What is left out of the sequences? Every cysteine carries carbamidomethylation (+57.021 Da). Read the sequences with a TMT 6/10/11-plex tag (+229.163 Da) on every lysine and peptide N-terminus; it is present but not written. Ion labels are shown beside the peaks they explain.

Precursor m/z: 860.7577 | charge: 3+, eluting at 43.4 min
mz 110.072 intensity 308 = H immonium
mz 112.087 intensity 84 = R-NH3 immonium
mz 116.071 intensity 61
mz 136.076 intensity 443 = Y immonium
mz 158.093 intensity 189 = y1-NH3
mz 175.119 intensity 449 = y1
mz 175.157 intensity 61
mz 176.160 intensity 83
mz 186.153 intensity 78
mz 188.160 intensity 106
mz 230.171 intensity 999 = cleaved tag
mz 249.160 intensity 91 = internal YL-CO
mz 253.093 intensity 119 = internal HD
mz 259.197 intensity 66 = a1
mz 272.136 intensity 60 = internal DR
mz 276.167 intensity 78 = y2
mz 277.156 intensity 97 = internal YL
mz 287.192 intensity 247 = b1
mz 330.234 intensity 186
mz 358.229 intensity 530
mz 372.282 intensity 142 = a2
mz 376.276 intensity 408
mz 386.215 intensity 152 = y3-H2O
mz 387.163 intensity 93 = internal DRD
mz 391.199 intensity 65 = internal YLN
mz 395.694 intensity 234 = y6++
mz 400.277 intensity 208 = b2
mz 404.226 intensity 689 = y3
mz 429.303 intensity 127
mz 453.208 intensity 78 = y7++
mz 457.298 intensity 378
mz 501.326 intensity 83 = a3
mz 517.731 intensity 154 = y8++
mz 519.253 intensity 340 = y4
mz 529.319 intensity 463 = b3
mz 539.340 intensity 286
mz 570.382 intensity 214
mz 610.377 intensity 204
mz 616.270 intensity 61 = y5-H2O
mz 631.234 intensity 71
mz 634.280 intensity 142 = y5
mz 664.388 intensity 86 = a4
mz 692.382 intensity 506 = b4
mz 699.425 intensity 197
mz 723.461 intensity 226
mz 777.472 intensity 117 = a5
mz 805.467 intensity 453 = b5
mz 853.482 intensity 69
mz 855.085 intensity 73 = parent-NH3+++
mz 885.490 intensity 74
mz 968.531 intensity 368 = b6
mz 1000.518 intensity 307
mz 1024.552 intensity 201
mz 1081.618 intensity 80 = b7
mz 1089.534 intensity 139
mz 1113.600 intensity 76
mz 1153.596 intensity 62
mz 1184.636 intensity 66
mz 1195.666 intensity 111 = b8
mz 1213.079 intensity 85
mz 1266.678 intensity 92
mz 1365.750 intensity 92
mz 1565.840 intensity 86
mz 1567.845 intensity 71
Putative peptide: GLEYLYLNVHDEDRDDQTR (99%)
Modifications: only the fixed ones
Chemical formula: C108[13C]4H171N30[15N]O39
Theoretical neutral mass: 2579.2455 Da
Mass error: +2.2 ppm
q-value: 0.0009
Protein match: Cytoplasmic dynein 1 light intermediate chain 1 (Dync1li1, Q8R1Q8)
Organism: Mus musculus
Order taken from the database: V9-D11

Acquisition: The analysed material came from Mus musculus. The sample: strain: C57BL/6 background; material: tibialis anterior muscle; health: mixed: healthy and Duchenne muscular dystrophy models; time: 80 weeks of age; multiplexed genotypes: wild type, mdx, mdx52 (3 mice each); fraction: IEF fraction 28. The enzyme used for digestion was trypsin. Fragmentation was carried out by HCD, with Q Exactive as the instrument.